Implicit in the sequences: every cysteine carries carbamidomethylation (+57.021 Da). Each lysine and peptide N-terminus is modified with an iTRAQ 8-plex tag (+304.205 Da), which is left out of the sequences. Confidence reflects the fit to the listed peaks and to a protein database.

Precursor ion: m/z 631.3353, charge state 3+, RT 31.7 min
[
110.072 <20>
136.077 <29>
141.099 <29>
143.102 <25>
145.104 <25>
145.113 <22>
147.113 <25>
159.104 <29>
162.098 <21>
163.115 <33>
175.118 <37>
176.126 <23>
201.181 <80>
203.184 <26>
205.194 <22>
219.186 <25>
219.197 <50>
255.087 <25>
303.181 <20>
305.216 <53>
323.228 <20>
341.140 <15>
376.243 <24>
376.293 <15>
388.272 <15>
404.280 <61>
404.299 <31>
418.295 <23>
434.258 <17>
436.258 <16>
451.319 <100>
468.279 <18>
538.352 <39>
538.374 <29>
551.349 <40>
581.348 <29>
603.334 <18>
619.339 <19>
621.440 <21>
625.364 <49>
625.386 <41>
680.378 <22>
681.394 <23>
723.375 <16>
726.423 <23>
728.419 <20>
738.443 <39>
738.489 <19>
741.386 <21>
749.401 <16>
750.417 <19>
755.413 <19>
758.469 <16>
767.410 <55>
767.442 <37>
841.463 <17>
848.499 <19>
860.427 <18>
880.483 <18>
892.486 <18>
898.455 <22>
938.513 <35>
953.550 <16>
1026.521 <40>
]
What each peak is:
- a1+, 376.293
- b1+, 404.280
- y1+, 451.319
- y2+, 538.352
- b2+, 551.349
- y3+, 625.386
- b4-H2O+, 749.401
- b4+, 767.410
- y5-H2O+, 848.499
- b5+, 898.455
- b6+, 1026.521
Rank 1: VFESMQQLSSK, firm, 99%
Modified residues: only the fixed ones
Formula: C69[13C]14H138N20[15N]2O25S
Intensity explained: 25%
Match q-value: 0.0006
Neutral mass: 1890.984 Da

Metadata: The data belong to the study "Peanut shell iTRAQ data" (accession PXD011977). Biological source: Arachis hypogaea. Sample details: run type: fraction series; material: shell; extract: high-pH reversed-phase peptide fraction; itraq channels: mixed treatment conditions. The protein sample was treated with trypsin for digestion. Spectra from TripleTOF 5600.